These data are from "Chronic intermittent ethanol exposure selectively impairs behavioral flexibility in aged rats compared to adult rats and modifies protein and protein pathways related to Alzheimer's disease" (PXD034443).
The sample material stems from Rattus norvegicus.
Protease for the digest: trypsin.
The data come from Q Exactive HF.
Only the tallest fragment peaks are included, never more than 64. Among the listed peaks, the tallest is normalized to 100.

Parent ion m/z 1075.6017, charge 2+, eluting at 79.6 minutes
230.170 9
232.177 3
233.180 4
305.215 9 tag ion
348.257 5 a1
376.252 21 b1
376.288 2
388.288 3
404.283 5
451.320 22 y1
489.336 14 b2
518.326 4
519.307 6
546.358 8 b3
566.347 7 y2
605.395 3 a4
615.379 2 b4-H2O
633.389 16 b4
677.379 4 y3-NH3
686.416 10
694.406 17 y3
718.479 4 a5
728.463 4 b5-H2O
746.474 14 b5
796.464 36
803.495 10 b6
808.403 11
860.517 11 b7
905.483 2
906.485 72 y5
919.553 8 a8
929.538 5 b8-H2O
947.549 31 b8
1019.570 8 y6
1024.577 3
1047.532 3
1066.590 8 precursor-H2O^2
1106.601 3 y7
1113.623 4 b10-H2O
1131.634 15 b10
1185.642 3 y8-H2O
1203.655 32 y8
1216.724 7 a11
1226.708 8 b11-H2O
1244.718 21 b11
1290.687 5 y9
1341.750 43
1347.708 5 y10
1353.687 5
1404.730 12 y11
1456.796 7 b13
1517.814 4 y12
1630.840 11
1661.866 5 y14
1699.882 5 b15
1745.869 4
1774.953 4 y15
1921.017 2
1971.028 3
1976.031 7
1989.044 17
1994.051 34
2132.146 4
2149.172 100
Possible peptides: {"(+304.21)-ALGSLGGSPSLPDQDK(+304.21)": "99%"}
Mods: a TMTpro tag on the N-terminus and a TMTpro tag on K16
Chemical formula: C81[13C]14H158N20[15N]4O31
Calculated mass: 2149.1876 Da
Cleavages seen: 14 of 15
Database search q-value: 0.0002
Source protein: A-kinase anchor protein 12 (Akap12, Q5QD51)
Location: 1345-1360